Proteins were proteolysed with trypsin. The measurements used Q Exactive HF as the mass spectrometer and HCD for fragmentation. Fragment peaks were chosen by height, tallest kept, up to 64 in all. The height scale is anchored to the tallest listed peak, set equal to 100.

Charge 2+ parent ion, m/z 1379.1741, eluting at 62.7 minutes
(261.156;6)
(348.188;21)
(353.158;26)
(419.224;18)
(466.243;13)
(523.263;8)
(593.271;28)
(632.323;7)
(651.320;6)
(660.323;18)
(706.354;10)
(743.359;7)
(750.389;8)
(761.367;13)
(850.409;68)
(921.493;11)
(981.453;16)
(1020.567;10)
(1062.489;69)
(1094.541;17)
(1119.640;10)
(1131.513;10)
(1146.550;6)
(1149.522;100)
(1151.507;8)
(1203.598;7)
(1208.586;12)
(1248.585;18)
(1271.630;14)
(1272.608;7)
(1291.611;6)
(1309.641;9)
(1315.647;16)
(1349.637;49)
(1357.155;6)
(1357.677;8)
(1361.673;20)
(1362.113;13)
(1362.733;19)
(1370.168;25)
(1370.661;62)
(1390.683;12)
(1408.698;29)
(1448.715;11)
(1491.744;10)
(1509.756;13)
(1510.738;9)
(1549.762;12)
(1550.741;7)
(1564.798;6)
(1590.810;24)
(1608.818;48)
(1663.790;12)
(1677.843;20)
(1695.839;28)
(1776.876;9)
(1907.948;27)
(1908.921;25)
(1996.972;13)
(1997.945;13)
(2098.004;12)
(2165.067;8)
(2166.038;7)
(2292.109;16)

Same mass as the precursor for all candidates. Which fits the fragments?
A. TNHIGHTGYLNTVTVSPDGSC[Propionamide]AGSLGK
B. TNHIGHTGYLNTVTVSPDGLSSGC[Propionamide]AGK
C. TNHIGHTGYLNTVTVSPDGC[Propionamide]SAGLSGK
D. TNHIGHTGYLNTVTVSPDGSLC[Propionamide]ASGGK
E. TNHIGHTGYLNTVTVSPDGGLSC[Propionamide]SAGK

Best fit: D
b and y ions with a match: 29 for A, 30 for B, 28 for C, 34 for D and 28 for E.

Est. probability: 90%
Peaks accounted for:
261.156 y(3)
348.188 y(4)
353.158 b(3)
419.224 y(5)
466.243 b(4)
523.263 b(5)
593.271 y(6)
632.323 a(6)
660.323 b(6)
706.354 y(7)
743.359 b(7)-H2O
761.367 b(7)
850.409 y(9)
981.453 b(9)
1062.489 y(11)
1094.541 b(10)
1131.513 y(12)-H2O
1146.550 y(23)^2
1149.522 y(12)
1208.586 b(11)
1248.585 y(13)
1271.630 y(25)^2
1291.611 b(12)-H2O
1309.641 b(12)
1349.637 y(14)
1370.168 precursor-H2O^2
1370.661 precursor-NH3^2
1390.683 b(13)-H2O
1408.698 b(13)
1448.715 y(15)
1491.744 b(14)-H2O
1509.756 b(14)
1549.762 y(16)
1590.810 b(15)-H2O
1608.818 b(15)
1663.790 y(17)
1677.843 b(16)-H2O
1695.839 b(16)
1776.876 y(18)
1907.948 b(18)
1996.972 y(20)
2098.004 y(21)
2165.067 b(21)
2292.109 y(23)